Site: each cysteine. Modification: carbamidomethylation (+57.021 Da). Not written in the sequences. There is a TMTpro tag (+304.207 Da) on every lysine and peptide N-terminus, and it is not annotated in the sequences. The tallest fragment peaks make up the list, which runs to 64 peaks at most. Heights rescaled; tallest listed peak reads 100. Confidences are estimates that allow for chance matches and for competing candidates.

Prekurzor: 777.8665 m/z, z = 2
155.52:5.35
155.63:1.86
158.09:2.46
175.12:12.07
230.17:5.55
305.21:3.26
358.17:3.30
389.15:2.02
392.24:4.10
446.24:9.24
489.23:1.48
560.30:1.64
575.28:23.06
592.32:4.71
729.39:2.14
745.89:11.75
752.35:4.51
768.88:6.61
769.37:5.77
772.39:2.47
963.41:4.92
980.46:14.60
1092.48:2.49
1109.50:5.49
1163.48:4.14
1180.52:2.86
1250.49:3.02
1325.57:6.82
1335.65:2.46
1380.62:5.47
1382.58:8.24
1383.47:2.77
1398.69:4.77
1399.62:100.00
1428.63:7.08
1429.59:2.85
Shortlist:
1. SAECIDEAAER (confidence 0.99)
Modifications: only the fixed ones
Formula: C56[13C]7H104N16[15N]2O25S
Precursor error: -8.5 ppm
Explained intensity: 37%
Bond coverage: 6 of 10
Source protein: Xaa-Arg dipeptidase (PM20D2, Q8IYS1)
Taxon: Homo sapiens
Measured neutral mass: 1553.718 Da
Stretches of unproven order: A2-E3, I5-D6, A8-E10
Labelled peaks: 175.12 is y1 | 446.24 is y4 | 575.28 is y5 | 963.41 is y8 | 1163.48 is y10 | 392.24 is b1 | 592.32 is b3 | 752.35 is b4 | 980.46 is b6 | 1109.50 is b7 | 1380.62 is b10 | 158.09 is y1-17 | 358.17 is y3-17 | 769.37 is p-17(2+) | 305.21 is intact tag

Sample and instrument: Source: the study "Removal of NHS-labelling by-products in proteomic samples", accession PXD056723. Species listed for the study: Homo sapiens and Bos taurus. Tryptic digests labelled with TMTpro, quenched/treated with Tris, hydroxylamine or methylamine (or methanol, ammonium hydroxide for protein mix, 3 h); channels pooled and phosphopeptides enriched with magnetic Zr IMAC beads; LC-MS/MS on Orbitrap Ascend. Sample conditions: strain: Expi293; material: cell line tryptic peptides; treatment: Tris quench. Enzyme used for proteolysis: trypsin. Recorded with HCD fragmentation (instrument: Orbitrap Ascend).